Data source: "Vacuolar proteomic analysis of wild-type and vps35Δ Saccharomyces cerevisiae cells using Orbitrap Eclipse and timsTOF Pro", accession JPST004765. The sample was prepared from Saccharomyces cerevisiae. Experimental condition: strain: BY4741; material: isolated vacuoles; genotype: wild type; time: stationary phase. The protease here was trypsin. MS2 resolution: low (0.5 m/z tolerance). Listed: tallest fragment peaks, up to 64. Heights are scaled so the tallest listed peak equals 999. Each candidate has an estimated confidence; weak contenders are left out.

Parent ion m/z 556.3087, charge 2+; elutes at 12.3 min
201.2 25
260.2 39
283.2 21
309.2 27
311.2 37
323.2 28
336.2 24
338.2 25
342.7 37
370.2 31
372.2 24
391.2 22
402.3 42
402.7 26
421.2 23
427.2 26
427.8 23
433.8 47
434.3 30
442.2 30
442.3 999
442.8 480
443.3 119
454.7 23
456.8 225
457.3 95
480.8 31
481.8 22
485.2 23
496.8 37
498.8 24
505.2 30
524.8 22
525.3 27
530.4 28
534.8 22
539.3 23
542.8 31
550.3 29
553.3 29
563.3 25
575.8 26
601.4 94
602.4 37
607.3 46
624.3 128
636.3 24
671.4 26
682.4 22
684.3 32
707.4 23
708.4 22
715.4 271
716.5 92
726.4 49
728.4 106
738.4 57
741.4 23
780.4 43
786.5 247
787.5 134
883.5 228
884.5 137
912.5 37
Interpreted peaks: 260.2: y2 +IK, 402.3: y4 +AA, 530.4: y5 +Q, 601.4: y6 +A, 715.4: y7 +N, 786.5: y8 +A, 883.5: y9 +P, 442.3: y9++, 201.2: a2, 682.4: a7, 602.4: y6 iso1, 716.5: y7 iso1, 787.5: y8 iso1, 884.5: y9 iso1
Leading candidate: DLPANAQAAIK - 99%
Elemental formula: C48H82N14O16
Precursor mass error: -0.4 ppm
Explained intensity: 50%
Backbone bonds with an ion: 7 of 10
Cleavage: one end was not made by the enzyme